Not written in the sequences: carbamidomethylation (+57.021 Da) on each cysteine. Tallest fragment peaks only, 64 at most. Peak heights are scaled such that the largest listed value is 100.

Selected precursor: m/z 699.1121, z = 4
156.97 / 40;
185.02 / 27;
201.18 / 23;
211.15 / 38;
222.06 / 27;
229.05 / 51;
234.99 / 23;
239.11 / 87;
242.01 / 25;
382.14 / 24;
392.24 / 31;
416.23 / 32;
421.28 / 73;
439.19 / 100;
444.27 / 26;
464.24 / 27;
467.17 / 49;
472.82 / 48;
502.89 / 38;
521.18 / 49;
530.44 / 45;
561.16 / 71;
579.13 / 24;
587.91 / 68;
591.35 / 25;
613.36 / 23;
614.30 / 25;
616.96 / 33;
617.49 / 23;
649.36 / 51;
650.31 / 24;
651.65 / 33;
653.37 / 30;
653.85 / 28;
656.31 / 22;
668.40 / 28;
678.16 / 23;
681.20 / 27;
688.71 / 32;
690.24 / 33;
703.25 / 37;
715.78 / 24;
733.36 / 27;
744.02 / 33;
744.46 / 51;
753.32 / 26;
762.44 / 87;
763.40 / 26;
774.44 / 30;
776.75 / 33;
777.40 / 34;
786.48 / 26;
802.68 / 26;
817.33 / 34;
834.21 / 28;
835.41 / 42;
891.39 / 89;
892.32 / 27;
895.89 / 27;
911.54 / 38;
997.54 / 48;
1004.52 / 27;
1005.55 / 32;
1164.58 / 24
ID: IDTHPSPSHSSTVKDSLIELKESSAK
Confidence in the match: 99%
PTMs: none; Molecular formula: C119H197N33O44; Mass error: +0.0 ppm; Share of listed intensity explained: 41%; Cleavages seen: 13 of 25; Source protein: THO complex subunit 2 (THOC2, Q8NI27); Residues: 1412-1437; Organism: Homo sapiens; Precursor neutral mass: 2792.419 Da; Order not fixed by the main ion series: I1-D2, T3-H4, S6-S8, S11-T12, V13-L17, S23-K26
Annotation: 201.18 a2 or y2-NH3, 229.05 b2, 392.24 y4, 467.17 b4, 502.89 y9 2+, 521.18 y5, 530.44 b10 2+, 579.13 y16 3+, 649.36 y6, 650.31 y6 iso1, 653.85 y18 3+, 678.16 b19 3+, 744.02 y21 3+, 762.44 y7, 763.40 y7 iso1, 774.44 y14 2+, 776.75 y22 3+, 786.48 b15-H2O 2+, 817.33 b8-H2O, 835.41 b8, 891.39 y8, 892.32 y8 iso1, 895.89 b17 2+, 911.54 y17 2+, 1004.52 y9, 1164.58 y22 2+

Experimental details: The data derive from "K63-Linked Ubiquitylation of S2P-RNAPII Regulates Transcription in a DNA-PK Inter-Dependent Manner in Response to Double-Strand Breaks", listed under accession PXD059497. Taxonomy: Homo sapiens. The peptides come from proteins digested with trypsin. Mass spectrometer Orbitrap Fusion Lumos, fragmentation HCD. Fragment masses are of low resolution, good to about 0.5 m/z.